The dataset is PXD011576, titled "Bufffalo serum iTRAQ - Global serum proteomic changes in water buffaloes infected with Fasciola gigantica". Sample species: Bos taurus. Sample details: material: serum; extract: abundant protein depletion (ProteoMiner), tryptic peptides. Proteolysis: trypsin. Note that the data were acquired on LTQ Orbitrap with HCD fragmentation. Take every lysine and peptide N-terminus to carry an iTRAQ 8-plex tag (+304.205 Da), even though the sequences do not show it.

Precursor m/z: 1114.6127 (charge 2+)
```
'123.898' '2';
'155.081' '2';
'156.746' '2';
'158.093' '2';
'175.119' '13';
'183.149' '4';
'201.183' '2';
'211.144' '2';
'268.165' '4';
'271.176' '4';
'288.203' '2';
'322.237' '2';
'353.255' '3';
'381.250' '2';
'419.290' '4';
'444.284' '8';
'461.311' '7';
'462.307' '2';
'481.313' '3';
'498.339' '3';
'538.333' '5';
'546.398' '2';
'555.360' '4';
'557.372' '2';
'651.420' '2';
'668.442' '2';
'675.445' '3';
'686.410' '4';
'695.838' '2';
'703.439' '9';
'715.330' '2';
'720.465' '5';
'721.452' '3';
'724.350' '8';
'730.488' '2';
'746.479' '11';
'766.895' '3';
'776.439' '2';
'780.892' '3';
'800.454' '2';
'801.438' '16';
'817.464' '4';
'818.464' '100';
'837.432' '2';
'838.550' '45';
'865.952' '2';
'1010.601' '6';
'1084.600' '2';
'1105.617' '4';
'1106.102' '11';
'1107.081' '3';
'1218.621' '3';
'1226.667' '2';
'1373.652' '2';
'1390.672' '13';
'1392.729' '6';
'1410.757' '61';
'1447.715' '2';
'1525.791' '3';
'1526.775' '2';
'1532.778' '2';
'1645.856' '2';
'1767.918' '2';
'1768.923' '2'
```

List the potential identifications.
RLEDPSSEGDGILGPIIR, very strong

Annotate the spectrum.
y1 (175.119), y2 (288.203), y4 (498.339), y5 (555.360), y6 (668.442), y8 (838.550), y10 (1010.601), y12 (1226.667), y14 (1410.757), y15 (1525.791), y17 (1767.918), b1 (461.311), b3 (703.439), b4 (818.464), b8 (1218.621), b10 (1390.672), b10²⁺ (695.838), b11²⁺ (724.350), b12²⁺ (780.892), b13²⁺ (837.432), b14²⁺ (865.952), y1-NH3 (158.093), y2-NH3 (271.176), y4-NH3 (481.313), y5-NH3 (538.333), y6-NH3 (651.420), y14-H2O (1392.729), b2-NH3 (557.372), b3-NH3 (686.410), b4-H2O (800.454), b4-NH3 (801.438), b10-NH3 (1373.652), a2 (546.398), a3 (675.445), parent-H2O²⁺ (1105.617), parent-NH3²⁺ (1106.102), internal-GP (155.081), internal-PI-CO (183.149), internal-PI (211.144), internal-LGP (268.165), internal-ILGP (381.250), y17 M+1 (1768.923)

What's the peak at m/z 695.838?
At m/z 695.838: b10²⁺, corresponding to the first 10 residues (RLEDPSSEGD), charge 2+.